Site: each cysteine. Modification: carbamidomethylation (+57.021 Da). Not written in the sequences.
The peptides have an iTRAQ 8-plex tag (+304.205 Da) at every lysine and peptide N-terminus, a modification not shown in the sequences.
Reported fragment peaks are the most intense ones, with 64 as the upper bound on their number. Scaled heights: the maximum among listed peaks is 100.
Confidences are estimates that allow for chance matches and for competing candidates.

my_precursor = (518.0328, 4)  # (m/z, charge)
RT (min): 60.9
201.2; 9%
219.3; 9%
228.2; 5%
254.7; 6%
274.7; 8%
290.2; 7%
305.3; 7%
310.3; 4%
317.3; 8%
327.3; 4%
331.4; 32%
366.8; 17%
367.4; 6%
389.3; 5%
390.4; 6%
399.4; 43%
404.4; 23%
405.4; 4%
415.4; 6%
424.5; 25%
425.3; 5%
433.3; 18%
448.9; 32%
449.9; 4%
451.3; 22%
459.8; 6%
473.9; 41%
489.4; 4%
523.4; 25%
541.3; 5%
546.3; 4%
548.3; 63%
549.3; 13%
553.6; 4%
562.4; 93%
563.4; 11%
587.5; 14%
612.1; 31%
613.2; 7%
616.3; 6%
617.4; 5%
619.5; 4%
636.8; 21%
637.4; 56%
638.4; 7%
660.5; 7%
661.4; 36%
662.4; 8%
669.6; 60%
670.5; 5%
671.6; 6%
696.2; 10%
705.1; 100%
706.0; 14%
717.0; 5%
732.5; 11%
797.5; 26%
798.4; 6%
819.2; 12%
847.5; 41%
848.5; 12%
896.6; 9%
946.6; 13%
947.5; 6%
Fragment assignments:
b3++	331.4
b4++	366.8
y4++	399.4
b5++	424.5
b1	433.3
y5++	448.9
y1	451.3
b6++	473.9
b7++	523.4
b2	548.3
b2 13C	549.3
y7++	562.4
b8++	587.5
y8++	612.1
y3-H2O	619.5
b9++	636.8
y3	637.4
y3 13C	638.4
b3	661.4
b3 13C	662.4
y9++	669.6
y10-H2O++	696.2
y10++	705.1
b10++	717.0
b4	732.5
y4	797.5
y4 13C	798.4
y12++	819.2
b5	847.5
b5 13C	848.5
y5	896.6
b6	946.6
b6 13C	947.5
Best match: QDLADVVQVCEGK
ID confidence: 0.99
Mods: only the fixed ones
Formula: C74[13C]14H149N23[15N]2O29S
Calculated mass: 2068.1084 Da
Matched intensity: 81%
Cleavages seen: 11 of 12
Protein match: Cytoplasmic dynein 1 heavy chain 1 (Dync1h1, P38650)
Protein positions: 4427-4439
Precursor neutral mass: 2068.102 Da

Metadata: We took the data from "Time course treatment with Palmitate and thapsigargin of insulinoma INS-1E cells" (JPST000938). Sample origin: Rattus rattus. Sample conditions: material: INS-1E insulinoma cells; strain: INS-1E. Digest: trypsin. The instrument was LTQ Orbitrap Velos, and the fragmentation method was CID. MS2 resolution: low (0.5 m/z tolerance).